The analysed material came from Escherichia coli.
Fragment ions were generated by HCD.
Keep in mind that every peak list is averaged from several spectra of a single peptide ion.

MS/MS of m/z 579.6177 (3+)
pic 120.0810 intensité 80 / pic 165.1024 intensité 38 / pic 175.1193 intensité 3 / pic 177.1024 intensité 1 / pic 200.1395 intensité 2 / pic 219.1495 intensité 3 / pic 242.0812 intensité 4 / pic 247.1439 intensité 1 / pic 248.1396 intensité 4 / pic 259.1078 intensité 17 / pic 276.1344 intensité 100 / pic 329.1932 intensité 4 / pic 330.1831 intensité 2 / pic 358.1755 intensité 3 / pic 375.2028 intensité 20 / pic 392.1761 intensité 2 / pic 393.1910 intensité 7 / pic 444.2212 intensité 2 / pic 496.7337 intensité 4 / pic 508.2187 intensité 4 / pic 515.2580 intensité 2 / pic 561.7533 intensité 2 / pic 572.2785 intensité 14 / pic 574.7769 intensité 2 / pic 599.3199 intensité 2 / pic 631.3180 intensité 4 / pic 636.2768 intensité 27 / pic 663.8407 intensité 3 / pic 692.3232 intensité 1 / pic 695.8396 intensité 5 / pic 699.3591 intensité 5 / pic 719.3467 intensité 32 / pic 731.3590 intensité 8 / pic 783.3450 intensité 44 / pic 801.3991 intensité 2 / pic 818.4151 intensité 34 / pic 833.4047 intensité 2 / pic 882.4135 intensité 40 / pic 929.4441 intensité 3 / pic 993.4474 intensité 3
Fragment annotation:
120.0810 → immonium F
175.1193 → y1
248.1396 → a3
276.1344 → b3
574.7769 → y9^2+
599.3199 → y10-64^2+
631.3180 → y10^2+
663.8407 → y11-64^2+
695.8396 → y11^2+
699.3591 → y12-64^2+
731.3590 → y12^2+
801.3991 → y14-64^2+
833.4047 → y14^2+
Possible peptides:
- AGFAELNAEERNLM(ox)R (90%)
Modified residues: oxidation on M14
Chemical formula: C72H117N23O25S
Order not shown by the fragments: G2-F3, N7-M14